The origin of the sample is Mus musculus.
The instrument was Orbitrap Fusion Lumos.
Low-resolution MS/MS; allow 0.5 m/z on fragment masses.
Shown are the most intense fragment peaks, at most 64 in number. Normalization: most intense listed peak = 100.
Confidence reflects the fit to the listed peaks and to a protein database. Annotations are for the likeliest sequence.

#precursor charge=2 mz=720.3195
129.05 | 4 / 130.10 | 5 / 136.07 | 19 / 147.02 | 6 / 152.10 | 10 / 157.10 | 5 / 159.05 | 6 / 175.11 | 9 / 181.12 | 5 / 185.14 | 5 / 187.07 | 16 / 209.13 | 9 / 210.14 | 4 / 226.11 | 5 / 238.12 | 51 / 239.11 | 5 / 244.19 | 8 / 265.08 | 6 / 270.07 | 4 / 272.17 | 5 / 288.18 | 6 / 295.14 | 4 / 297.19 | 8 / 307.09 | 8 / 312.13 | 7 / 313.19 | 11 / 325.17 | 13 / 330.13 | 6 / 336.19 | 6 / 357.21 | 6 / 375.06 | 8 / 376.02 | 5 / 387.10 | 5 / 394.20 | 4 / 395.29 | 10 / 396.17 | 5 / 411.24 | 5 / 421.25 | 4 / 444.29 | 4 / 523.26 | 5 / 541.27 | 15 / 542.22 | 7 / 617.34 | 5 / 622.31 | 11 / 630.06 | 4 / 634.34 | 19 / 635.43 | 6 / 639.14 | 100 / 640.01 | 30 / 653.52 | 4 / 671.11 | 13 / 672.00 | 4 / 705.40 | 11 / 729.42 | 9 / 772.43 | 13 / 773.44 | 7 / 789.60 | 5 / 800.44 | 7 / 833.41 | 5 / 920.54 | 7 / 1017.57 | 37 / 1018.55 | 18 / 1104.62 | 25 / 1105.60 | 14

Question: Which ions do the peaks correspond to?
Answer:
- 136.07: Imm-Y
- 157.10: y1-H2O
- 175.11: y1
- 238.12: b3-H3PO4
- 265.08: b2
- 325.17: b4-H3PO4
- 336.19: b3
- 357.21: y3-NH3
- 395.29: a4
- 617.34: y5-NH3
- 634.34: y5
- 635.43: y5 iso1
- 705.40: y6
- 833.41: y7
- 920.54: y8
- 1017.57: y9
- 1018.55: y9 iso1
- 1104.62: y10
- 1105.60: y10 iso1

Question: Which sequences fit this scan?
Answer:
#1 S[Phospho]PASPSQAPYAQR: good